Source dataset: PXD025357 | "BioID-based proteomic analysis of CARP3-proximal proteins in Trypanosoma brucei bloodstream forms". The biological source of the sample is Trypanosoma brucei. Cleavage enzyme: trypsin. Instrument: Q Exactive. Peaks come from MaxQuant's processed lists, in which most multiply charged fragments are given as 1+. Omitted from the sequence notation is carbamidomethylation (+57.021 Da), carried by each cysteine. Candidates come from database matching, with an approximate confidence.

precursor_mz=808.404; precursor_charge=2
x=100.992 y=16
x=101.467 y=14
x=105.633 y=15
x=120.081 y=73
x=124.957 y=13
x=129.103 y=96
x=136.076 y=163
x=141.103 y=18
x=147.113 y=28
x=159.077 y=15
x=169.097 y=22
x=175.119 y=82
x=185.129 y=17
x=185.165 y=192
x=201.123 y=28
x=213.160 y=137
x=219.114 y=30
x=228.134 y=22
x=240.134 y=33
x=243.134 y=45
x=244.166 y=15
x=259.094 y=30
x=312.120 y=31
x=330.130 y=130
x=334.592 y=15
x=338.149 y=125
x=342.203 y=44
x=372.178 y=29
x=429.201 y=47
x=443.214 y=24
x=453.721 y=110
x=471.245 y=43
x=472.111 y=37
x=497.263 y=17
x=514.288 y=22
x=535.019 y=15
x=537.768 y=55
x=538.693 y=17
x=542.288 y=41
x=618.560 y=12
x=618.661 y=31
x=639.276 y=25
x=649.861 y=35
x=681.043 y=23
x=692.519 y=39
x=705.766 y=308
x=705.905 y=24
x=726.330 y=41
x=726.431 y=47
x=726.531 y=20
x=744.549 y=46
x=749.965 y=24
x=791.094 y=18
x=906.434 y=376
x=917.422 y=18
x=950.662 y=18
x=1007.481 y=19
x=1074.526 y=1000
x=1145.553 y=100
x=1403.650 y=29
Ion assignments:
ion	m/z
int AP-CO	141.10
int AP	169.10
y1	175.12
a2	185.17
int LS	201.12
b2	213.16
int APA	240.13
int IE	243.13
int EE	259.09
int EEA-H2O	312.12
int EEA	330.13
y2	338.15
b3	342.20
int IEE	372.18
int IEEA	443.21
y8++	453.72
b4	471.25
a5	514.29
y10++	537.77
b5	542.29
y5	639.28
y8	906.43
y10	1074.53
y11	1145.55
y13	1403.65
Ranking:
1. VIEEAPAPGLSVDM(+31.99)R [good]
Modifications: dioxidation on M14 | Molecular formula: C68H114N18O25S | Theoretical neutral mass: 1614.7923 Da | Share of listed intensity explained: 67% | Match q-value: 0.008 | Protein: 3-methylcrotonyl-CoA carboxylase, putative (Tb08.10K10.840, Q57YQ4) | Location: 248-262 | Species: Trypanosoma brucei | Stretches of unproven order: V1-I2, P6-A7, P8-L10, S11-D13